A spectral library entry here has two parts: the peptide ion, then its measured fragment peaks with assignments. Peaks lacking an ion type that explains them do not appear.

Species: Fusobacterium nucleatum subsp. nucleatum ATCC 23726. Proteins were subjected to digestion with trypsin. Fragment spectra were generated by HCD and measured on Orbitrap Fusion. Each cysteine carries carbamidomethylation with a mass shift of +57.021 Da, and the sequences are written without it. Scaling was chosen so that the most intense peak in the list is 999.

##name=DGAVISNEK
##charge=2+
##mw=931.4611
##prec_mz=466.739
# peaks
129.1024: 699 y1-H2O; 130.0864: 311 y1-NH3; 145.0608: 189 a2; 147.1129: 397 y1; 173.0560: 999 b2;
216.0984: 152 a3; 244.0934: 796 b3; 258.1455: 239 y2-H2O; 276.1564: 152 y2; 315.1676: 91 internal-ISN;
373.1736: 96 y3-NH3; 390.1998: 204 y3; 477.2321: 682 y4; 590.3171: 661 y5; 689.3866: 234 y6
Chance of being right: 0.99

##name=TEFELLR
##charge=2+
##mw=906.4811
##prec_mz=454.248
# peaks
102.0551: 123 imm. E; 112.0870: 27 imm. R-NH3; 120.0809: 488 imm. F; 158.0926: 85 y1-NH3; 175.1192: 497 y1;
199.1808: 195 internal-LL-CO; 203.1030: 999 a2; 213.0874: 58 b2-H2O; 215.1394: 112 internal-EL-CO; 227.1758: 130 internal-LL;
231.0980: 312 b2; 243.1343: 91 internal-EL; 249.1239: 172 internal-EF-CO; 259.1081: 42 internal-EF-H2O; 271.1771: 203 y2-NH3;
277.1188: 386 internal-EF; 288.2036: 129 y2; 360.1567: 24 b3-H2O; 384.2611: 105 y3-NH3; 388.1509: 38 internal-EFE-H2O;
390.2031: 151 internal-FEL; 401.2876: 391 y3; 406.1617: 29 internal-EFE; 512.3196: 88 y4-H2O; 530.3303: 388 y4;
660.3729: 45 y5-NH3; 677.3986: 999 y5; 788.4312: 54 y6-H2O; 806.4410: 113 y6
Chance of being right: 0.99

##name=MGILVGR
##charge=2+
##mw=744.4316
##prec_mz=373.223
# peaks
86.0965: 999 imm. L/I; 104.0529: 609 imm. M; 112.0870: 77 imm. R-NH3; 143.1180: 138 internal-GI-CO; 158.0925: 212 y1-NH3;
161.0744: 90 a2; 171.1129: 141 internal-GI; 175.1190: 455 y1; 185.1650: 217 internal-LV-CO; 189.0694: 245 b2;
199.1807: 209 internal-IL-CO; 213.1600: 87 internal-LV; 215.1140: 272 y2-NH3; 227.1756: 100 internal-IL; 232.1407: 195 y2;
284.1972: 271 internal-GIL; 302.1537: 52 b3; 314.1828: 163 y3-NH3; 331.2092: 407 y3; 427.2667: 61 y4-NH3;
444.2931: 632 y4; 557.3774: 123 y5; 614.3986: 593 y6
Chance of being right: 0.99

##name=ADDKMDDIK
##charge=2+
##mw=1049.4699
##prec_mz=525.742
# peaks
129.1023: 999 y1-H2O; 130.0863: 360 y1-NH3; 147.1129: 684 y1; 159.0765: 96 a2; 187.0716: 102 b2;
242.1866: 85 y2-H2O; 260.1973: 673 y2; 302.0988: 52 b3; 362.1024: 148 internal-MDD; 375.1701: 44 internal-DKM;
375.1979: 49 y6 2+; 375.2248: 61 y3; 430.1939: 47 b4; 432.7111: 91 y7 2+; 490.1973: 138 internal-DDKM;
490.2519: 72 y4; 543.2239: 107 b5-H2O; 561.2349: 100 b5; 621.2923: 273 y5; 676.2626: 87 b6;
749.3874: 80 y6; 791.2891: 202 b7; 864.4144: 84 y7
Chance of being right: 0.99

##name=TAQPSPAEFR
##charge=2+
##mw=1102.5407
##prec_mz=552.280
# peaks
120.0808: 173 imm. F; 145.0972: 287 a2; 173.0922: 218 b2; 175.1191: 191 y1; 283.1423: 61 b3-H2O;
298.1400: 57 internal-PAE; 301.1515: 80 b3; 310.1641: 106 y5 2+; 322.1880: 195 y2; 457.2313: 103 y8-H2O 2+;
522.2675: 58 y4; 619.3212: 200 y5; 706.3532: 152 y6; 803.4063: 999 y7; 914.4380: 72 y8-NH3
Chance of being right: 0.99